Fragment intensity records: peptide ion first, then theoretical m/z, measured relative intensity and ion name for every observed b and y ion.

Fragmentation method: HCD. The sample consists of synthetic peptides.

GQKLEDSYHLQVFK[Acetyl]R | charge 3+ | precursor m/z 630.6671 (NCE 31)
-----
(175.1190 110) <y1>
(186.0873 180) <b2>
(314.1823 20) <b3>
(345.2245 20) <y2>
(427.2664 130) <b4>
(485.2851 270) <y7++>
(492.2929 170) <y3>
(529.7487 130) <b9++>
(566.8167 80) <y8++>
(586.2908 30) <b10++>
(591.3613 230) <y4>
(610.3328 180) <y9++>
(667.8462 220) <y10++>
(719.4199 559) <y5>
(732.3675 529) <y11++>
(788.9095 999) <y12++>
(832.5040 450) <y6>
(852.9570 639) <y13++>
(921.4312 80) <b8>
(969.5629 160) <y7>
(1132.6262 30) <y8>
-----

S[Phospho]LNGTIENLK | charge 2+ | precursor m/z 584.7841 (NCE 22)
-----
(147.1128 170) <y1>
(260.1969 50) <y2>
(281.0897 180) <b2>
(374.2398 140) <y3>
(395.1326 130) <b3>
(444.7429 250) <y8++>
(452.1541 70) <b4>
(503.2824 380) <y4>
(616.3665 310) <y5>
(717.4141 190) <y6>
(774.4356 999) <y7>
(888.4785 659) <y8>
-----

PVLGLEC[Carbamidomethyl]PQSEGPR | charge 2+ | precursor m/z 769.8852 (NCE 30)
-----
(175.1190 20) <y1>
(197.1284 430) <b2>
(272.1717 20) <y2>
(310.2125 130) <b3>
(329.1932 110) <y3>
(367.2340 140) <b4>
(458.2358 20) <y4>
(465.7085 30) <y8++>
(480.3181 70) <b5>
(545.2678 60) <y5>
(586.7719 10) <y10++>
(609.3607 80) <b6>
(615.2826 20) <y11++>
(671.8246 120) <y12++>
(673.3264 20) <y6>
(769.3913 210) <b7>
(770.3792 999) <y7>
(930.4098 350) <y8>
(1059.4524 360) <y9>
(1172.5365 100) <y10>
(1229.5579 400) <y11>
(1342.6420 310) <y12>
(1441.7104 30) <y13>
-----

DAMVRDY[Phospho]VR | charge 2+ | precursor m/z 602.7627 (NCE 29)
-----
(175.1190 200) <y1>
(187.0713 40) <b2>
(318.1118 90) <b3>
(394.6762 50) <y5++>
(444.2104 100) <y6++>
(509.7306 150) <y7++>
(517.2170 120) <y3>
(545.2492 999) <y8++>
(573.2814 50) <b5>
(632.2440 70) <y4>
(688.3083 130) <b6>
(788.3451 80) <y5>
(887.4135 40) <y6>
(1030.4064 110) <b8>
-----

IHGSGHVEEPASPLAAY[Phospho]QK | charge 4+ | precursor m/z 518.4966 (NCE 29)
-----
(147.1128 30) <y1>
(251.1503 150) <b2>
(275.1714 50) <y2>
(330.6413 90) <y5++>
(401.1914 50) <b12+++>
(409.2012 40) <b8++>
(433.5423 30) <b13+++>
(435.7097 270) <y7++>
(473.7225 320) <b9++>
(479.2257 30) <y8++>
(518.2010 490) <y3>
(522.2489 180) <b10++>
(557.7675 350) <b11++>
(589.2382 430) <y4>
(601.2834 599) <b12++>
(649.8098 70) <b13++>
(660.2753 999) <y5>
(688.3525 40) <b7>
(706.3519 40) <b14++>
(773.3593 200) <y6>
(817.3951 70) <b8>
(870.4121 100) <y7>
(946.4377 240) <b9>
(1201.5596 10) <b12>
-----

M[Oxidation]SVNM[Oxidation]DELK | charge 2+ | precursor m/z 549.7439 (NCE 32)
-----
(147.1128 300) <y1>
(235.0747 450) <b2>
(260.1969 280) <y2>
(334.1431 270) <b3>
(383.1760 80) <y6++>
(389.2395 90) <y3>
(432.7102 50) <y7++>
(448.1860 30) <b4>
(504.2664 170) <y4>
(595.2214 20) <b5>
(651.3018 240) <y5>
(710.2484 20) <b6>
(765.3447 999) <y6>
(839.2910 30) <b7>
(864.4131 460) <y7>
(951.4452 310) <y8>
-----

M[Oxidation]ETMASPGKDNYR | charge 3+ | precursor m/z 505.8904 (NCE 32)
-----
(175.1190 110) <y1>
(277.0853 160) <b2>
(338.1823 30) <y2>
(348.1772 60) <y5++>
(376.6879 60) <y6++>
(378.1329 70) <b3>
(425.2143 999) <y7++>
(452.2252 200) <y3>
(468.7303 480) <y8++>
(504.2489 230) <y9++>
(567.2521 330) <y4>
(569.7691 240) <y10++>
(580.2106 10) <b5>
(620.2930 300) <y11++>
(684.8143 90) <y12++>
(695.3471 100) <y5>
(752.3686 290) <y6>
(849.4213 509) <y7>
(936.4534 150) <y8>
(1007.4905 150) <y9>
(1138.5310 20) <y10>
-----

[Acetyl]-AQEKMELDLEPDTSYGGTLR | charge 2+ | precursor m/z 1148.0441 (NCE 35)
-----
(175.1190 120) <y1>
(242.1135 500) <b2>
(288.2030 30) <y2>
(371.1561 250) <b3>
(446.2722 30) <y4>
(499.2511 80) <b4>
(503.2936 100) <y5>
(630.2916 230) <b5>
(666.3569 50) <y6>
(753.3890 90) <y7>
(759.3342 200) <b6>
(854.4366 609) <y8>
(872.4182 40) <b7>
(962.9697 30) <y17++>
(969.4636 70) <y9>
(987.4452 70) <b8>
(1066.5164 999) <y10>
(1100.5293 20) <b9>
(1195.5590 250) <y11>
(1229.5718 20) <b10>
(1308.6431 400) <y12>
(1423.6699 300) <y13>
(1536.7540 180) <y14>
(1665.7966 130) <y15>
(1796.8372 100) <y16>
(1924.9321 10) <y17>
-----

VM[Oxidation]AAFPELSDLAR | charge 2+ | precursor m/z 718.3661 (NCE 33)
-----
(175.1190 70) <y1>
(246.1561 10) <y2>
(247.1111 280) <b2>
(318.1482 350) <b3>
(359.2401 110) <y3>
(389.1853 210) <b4>
(450.7429 50) <y8++>
(474.2671 10) <y4>
(536.2537 40) <b5>
(561.2991 40) <y5>
(674.3832 80) <y6>
(803.4258 40) <y7>
(900.4785 999) <y8>
(1047.5470 310) <y9>
(1118.5841 140) <y10>
(1189.6212 300) <y11>
-----

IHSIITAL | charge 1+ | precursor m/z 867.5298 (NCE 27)
-----
(251.1503 709) <b2>
(304.1867 70) <y3>
(338.1823 849) <b3>
(451.2664 999) <b4>
(564.3504 969) <b5>
(665.3981 450) <b6>
(736.4352 649) <b7>
(754.4457 170) <y7>
-----

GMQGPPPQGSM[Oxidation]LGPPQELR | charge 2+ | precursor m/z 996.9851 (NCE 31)
-----
(175.1190 266) <y1>
(189.0692 50) <b2>
(288.2030 250) <y2>
(317.1278 33) <b3>
(374.1493 250) <b4>
(417.2456 117) <y3>
(471.2020 67) <b5>
(545.3042 33) <y4>
(568.2548 50) <b6>
(642.3569 133) <y5>
(713.3614 200) <y13++>
(739.4097 782) <y6>
(761.8878 533) <y14++>
(793.3661 50) <b8>
(796.4312 682) <y7>
(810.4141 999) <y15++>
(838.9249 383) <y16++>
(909.5153 200) <y8>
(1056.5507 67) <y9>
(1143.5826 100) <y10>
(1200.6041 283) <y11>
(1425.7155 216) <y13>
(1522.7682 250) <y14>
-----

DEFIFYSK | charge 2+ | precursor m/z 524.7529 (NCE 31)
-----
(147.1128 140) <y1>
(234.1448 380) <y2>
(245.0768 969) <b2>
(392.1452 270) <b3>
(397.2082 460) <y3>
(402.7182 30) <y6++>
(505.2293 30) <b4>
(544.2766 979) <y4>
(657.3607 659) <y5>
(804.4291 999) <y6>
-----

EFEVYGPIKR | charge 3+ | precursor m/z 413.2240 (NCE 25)
-----
(175.1190 40) <y1>
(257.1790 150) <y4++>
(277.1183 40) <b2>
(285.6897 500) <y5++>
(303.2139 40) <y2>
(367.2214 999) <y6++>
(416.2980 30) <y3>
(416.7556 450) <y7++>
(481.2769 370) <y8++>
(513.3508 130) <y4>
(554.8111 30) <y9++>
(570.3722 300) <y5>
(733.4355 170) <y6>
-----

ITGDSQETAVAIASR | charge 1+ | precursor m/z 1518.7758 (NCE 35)
-----
(175.1190 220) <y1>
(262.1510 30) <y2>
(333.1881 60) <y3>
(387.1874 20) <b4>
(446.2722 50) <y4>
(517.3093 50) <y5>
(602.2780 40) <b6>
(616.3777 40) <y6>
(687.4148 80) <y7>
(731.3206 50) <b7>
(788.4625 220) <y8>
(832.3683 30) <b8>
(903.4054 90) <b9>
(917.5051 50) <y9>
(1002.4738 50) <b10>
(1045.5636 50) <y10>
(1073.5110 70) <b11>
(1132.5957 999) <y11>
(1247.6227 30) <y12>
(1304.6440 30) <y13>
-----